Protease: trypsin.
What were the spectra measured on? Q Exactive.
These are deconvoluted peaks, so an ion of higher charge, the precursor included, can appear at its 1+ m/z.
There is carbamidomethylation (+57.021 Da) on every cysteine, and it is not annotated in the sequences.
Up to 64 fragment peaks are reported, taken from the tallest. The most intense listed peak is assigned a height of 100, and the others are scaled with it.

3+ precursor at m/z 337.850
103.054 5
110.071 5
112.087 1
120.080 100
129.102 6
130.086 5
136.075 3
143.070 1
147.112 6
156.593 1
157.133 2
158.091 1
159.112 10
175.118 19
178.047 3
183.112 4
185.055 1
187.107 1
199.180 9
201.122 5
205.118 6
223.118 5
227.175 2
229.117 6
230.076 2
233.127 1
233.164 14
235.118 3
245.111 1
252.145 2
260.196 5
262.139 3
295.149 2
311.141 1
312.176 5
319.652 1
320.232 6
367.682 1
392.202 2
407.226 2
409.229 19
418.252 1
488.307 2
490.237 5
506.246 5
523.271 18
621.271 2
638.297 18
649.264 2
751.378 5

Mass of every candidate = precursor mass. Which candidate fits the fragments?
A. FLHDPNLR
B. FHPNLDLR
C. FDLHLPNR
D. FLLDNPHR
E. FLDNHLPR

The answer is D, FLLDNPHR. Matched b and y ions per candidate: 2 for A, 2 for B, 1 for C, 10 for D and 3 for E.

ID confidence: 0.99
Identified fragments: 110.07 -> imm H, 112.09 -> imm R-NH3, 120.08 -> imm F, 156.59 -> y2++, 158.09 -> y1-NH3, 175.12 -> y1, 199.18 -> LL-CO internal, 201.12 -> LD-CO internal, 205.12 -> y3++, 227.18 -> LL internal, 229.12 -> LD internal, 230.08 -> DN internal, 233.16 -> a2, 235.12 -> PH internal, 262.14 -> y4++, 295.15 -> y2-NH3, 311.14 -> y5-NH3++, 312.18 -> y2, 319.65 -> y5++, 367.68 -> y6-NH3++, 392.20 -> y3-NH3, 409.23 -> y3, 506.25 -> y4-NH3, 523.27 -> y4, 621.27 -> y5-NH3, 638.30 -> y5, 751.38 -> y6